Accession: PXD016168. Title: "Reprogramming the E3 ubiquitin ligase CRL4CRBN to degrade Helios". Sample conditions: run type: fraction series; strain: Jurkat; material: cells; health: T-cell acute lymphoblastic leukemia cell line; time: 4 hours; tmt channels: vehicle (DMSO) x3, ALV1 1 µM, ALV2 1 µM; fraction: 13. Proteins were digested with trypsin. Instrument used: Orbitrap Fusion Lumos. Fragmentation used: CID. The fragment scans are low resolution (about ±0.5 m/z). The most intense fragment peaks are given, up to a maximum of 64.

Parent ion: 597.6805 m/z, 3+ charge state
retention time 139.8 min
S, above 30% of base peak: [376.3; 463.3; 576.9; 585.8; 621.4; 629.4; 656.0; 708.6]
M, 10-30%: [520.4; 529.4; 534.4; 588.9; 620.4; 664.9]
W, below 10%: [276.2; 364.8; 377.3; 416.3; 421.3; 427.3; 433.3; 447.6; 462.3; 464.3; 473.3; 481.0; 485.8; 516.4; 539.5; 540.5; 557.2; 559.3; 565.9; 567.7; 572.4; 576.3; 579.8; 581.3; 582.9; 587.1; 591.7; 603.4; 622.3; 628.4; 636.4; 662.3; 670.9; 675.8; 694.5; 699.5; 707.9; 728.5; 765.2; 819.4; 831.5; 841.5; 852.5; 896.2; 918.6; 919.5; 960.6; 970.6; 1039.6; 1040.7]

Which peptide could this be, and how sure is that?
[+229.1629]-VAQEAIESLSASK[+229.1629]
Confidence: 0.99

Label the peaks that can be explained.
y1+ 376.3
y1+ isotope 377.3
b6++ 421.3
y2+ 463.3
y2+ isotope 464.3
y3-H2O+ 516.4
b8-H2O++ 520.4
b8++ 529.4
y3+ 534.4
b9-H2O++ 576.9
b9++ 585.8
y4-H2O+ 603.4
b10-H2O++ 620.4
y4+ 621.4
y4+ isotope 622.3
b10++ 629.4
b11-H2O++ 656.0
b11++ 664.9
b12++ 708.6
b5+ 728.5
b6+ 841.5
b7+ 970.6
b8-H2O+ 1039.6